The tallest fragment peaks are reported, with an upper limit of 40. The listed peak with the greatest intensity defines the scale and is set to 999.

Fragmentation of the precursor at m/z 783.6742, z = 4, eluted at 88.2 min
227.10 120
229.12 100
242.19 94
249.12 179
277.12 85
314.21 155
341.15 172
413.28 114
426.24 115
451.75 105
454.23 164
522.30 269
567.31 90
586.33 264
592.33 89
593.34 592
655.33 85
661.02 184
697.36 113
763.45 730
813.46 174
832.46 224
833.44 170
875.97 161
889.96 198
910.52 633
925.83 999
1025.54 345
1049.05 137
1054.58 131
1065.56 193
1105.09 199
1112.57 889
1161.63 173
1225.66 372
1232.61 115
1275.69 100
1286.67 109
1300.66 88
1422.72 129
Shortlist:
1. DIKPENLLLDERDNLKISDFGLATVFR, 99%
PTMs: none | Elemental formula: C140H227N37O44 | Mass error: +0.5 ppm | Intensity explained: 68% | Backbone bonds with an ion: 13 of 26 | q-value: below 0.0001 | Source protein: Serine/threonine-protein kinase Chk1 (Chek1, O35280) | Protein positions: 130-156 | Stretches of unproven order: D1-I2, P4-L7, L9-D10, E11-L15, G21-L22, T24-R27
Fragment assignments: y24 3+ = 925.83, y10 = 1112.57, y7 = 763.45, y8 = 910.52, y5 = 593.34, y11 = 1225.66, y9 = 1025.54, y4 = 522.30, y19 2+ = 1105.09, b15 2+ = 889.96, y17 3+ = 661.02, y20 2+ = 1161.63, int. PEN = 341.15, int. PENL = 454.23, int. PE = 227.10, b2 = 229.12, int. IK = 242.19, b10-H2O 2+ = 567.31

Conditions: Taxonomy: Mus musculus. The study asks how the Xist-binding protein SPEN mediates gene silencing during X-chromosome loss of activity in mouse embryos and embryonic stem cells. Proteomics after GFP-trap pull-down from nuclear extracts was used to identify protein partners of SPEN's SPOC domain. Experimental condition: material: nuclear extract; extract: GFP-trap immunoprecipitate. The digesting enzyme was trypsin. Tandem mass spectra were obtained on Q Exactive HF-X by means of HCD fragmentation.